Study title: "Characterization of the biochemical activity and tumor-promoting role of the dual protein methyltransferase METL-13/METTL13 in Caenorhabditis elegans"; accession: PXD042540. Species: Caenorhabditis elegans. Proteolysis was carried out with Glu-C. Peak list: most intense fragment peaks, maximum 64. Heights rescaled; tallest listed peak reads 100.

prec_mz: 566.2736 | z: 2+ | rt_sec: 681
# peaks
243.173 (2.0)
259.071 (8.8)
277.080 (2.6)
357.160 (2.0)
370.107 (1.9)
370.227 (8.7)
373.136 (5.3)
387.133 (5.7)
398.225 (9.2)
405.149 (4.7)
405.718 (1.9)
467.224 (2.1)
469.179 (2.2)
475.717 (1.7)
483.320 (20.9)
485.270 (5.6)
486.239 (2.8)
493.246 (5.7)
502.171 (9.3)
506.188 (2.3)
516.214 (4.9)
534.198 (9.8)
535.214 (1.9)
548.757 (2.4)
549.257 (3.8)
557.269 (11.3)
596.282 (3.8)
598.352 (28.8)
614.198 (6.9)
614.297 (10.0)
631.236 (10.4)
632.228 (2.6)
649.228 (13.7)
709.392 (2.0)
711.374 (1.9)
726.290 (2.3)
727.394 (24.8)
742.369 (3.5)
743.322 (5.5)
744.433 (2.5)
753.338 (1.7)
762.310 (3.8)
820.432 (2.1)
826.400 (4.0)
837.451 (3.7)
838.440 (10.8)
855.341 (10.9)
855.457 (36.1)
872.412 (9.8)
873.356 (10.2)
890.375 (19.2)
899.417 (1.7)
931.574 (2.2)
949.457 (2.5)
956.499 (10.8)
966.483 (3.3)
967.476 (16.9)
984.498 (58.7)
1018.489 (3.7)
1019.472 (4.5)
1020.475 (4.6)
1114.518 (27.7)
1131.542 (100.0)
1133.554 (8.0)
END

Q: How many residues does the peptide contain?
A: Number of residues: 9.

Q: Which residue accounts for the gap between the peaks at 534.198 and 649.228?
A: Observed 115.030, residue mass 115.027, matched to aspartate (D).

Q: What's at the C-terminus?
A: Glutamate (E)

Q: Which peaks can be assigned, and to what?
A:
534.20  y4
649.23  y5
762.31  y6
890.38  y7
1018.49  y8
483.32  b4
598.35  b5
727.39  b6
855.46  b7
984.50  b8
873.36  y7-NH3
709.39  b6-H2O
837.45  b7-H2O
838.44  b7-NH3
966.48  b8-H2O
967.48  b8-NH3
956.50  a8
557.27  precursor-H2O(2+)
1131.54  precursor
373.14  internal-DEQ
485.27  internal-KQLD

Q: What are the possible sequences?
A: LKQLDEQEE
How sure: 99%

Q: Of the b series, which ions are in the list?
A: b4, b5, b6, b7 and b8.

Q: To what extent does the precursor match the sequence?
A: Calc. m/z 566.2800, error -11.4 ppm.

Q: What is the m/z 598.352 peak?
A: m/z 598.352 is due to b5, that is, the first 5 residues (LKQLD), charge 1+.